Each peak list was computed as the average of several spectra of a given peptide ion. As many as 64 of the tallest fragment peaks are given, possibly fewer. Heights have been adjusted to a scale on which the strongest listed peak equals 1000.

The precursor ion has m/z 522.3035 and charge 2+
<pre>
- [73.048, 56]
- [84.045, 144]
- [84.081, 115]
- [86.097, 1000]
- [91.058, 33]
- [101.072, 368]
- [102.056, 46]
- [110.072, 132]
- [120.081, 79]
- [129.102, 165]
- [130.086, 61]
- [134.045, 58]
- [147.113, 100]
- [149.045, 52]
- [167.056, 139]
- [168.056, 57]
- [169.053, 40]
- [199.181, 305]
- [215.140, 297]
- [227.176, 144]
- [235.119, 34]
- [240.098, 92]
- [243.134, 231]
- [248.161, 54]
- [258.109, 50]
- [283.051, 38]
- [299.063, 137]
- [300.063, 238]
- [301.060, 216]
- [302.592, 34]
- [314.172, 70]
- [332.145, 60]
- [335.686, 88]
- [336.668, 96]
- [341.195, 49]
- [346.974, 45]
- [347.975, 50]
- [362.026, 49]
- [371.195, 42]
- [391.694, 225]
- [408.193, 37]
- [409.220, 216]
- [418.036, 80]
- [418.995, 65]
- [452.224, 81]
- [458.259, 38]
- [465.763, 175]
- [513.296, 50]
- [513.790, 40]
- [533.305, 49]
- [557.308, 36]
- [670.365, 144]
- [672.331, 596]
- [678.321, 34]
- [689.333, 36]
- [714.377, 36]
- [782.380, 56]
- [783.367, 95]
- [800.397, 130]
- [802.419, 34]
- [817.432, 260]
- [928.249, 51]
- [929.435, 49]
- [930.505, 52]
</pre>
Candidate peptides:
1. ILFHRETK, 99%
Chemical formula: C48H78N14O12; Monoisotopic mass: 1042.5924 Da; Cleavages seen: 6 of 7; From protein: Soluble pyridine nucleotide transhydrogenase (sthA, P27306); Location: 398-405
Ions assigned: immonium E-H2O at 84.05, immonium K-NH3 at 84.08, immonium L/I at 86.10, immonium E at 102.06, immonium H at 110.07, immonium F at 120.08, y1-H2O at 129.10, y1-NH3 at 130.09, y1 at 147.11, a2 at 199.18, b2 at 227.18, y2 at 248.16, y5++ at 335.69, y6++ at 409.22, y7++ at 465.76, parent-H2O++ at 513.30, parent-NH3++ at 513.79, y4 at 533.31, y5 at 670.37, y6 at 817.43

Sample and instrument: The sample was prepared from Escherichia coli. Fragmentation technique: HCD.